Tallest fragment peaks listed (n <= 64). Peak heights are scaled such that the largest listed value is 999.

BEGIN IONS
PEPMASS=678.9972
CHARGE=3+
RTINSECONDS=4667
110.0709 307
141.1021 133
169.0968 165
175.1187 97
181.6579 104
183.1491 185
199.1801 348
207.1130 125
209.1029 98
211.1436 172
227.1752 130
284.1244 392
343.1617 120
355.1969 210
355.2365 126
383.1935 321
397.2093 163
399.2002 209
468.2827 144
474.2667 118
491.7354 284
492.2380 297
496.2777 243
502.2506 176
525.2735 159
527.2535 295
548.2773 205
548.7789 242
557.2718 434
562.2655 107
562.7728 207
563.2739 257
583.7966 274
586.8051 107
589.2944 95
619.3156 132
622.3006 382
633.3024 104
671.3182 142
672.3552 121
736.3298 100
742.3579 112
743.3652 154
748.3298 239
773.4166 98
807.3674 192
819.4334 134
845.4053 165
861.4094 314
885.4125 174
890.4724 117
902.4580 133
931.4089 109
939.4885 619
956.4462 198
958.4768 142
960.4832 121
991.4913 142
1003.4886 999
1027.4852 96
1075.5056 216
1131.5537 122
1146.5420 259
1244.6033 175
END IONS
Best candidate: RSVEDGTGELC(cam)DTDLVLR
Certainty: low
Fragment assignments: 175.1187 (y(1)) | 931.4089 (b(9)) | 991.4913 (y(8)) | 1027.4852 (b(10)-NH3)
Likely interfering peptide: IPADVIDAYHAAT/2 at m/z 678.84, with 211.1436 (b(2)) | 397.2093 (b(4)) | 399.2002 (y(4)) | 496.2777 (b(5)) | 562.2655 (y(5)) | 633.3024 (y(6)) | 748.3298 (y(7)) | 861.4094 (y(8)) | 960.4832 (y(9)) | 1075.5056 (y(10)) | 1146.5420 (y(11))

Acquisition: Species of origin: Mycobacterium tuberculosis H37Rv. The proteins underwent trypsin digestion. Note that the instrument was Orbitrap Eclipse.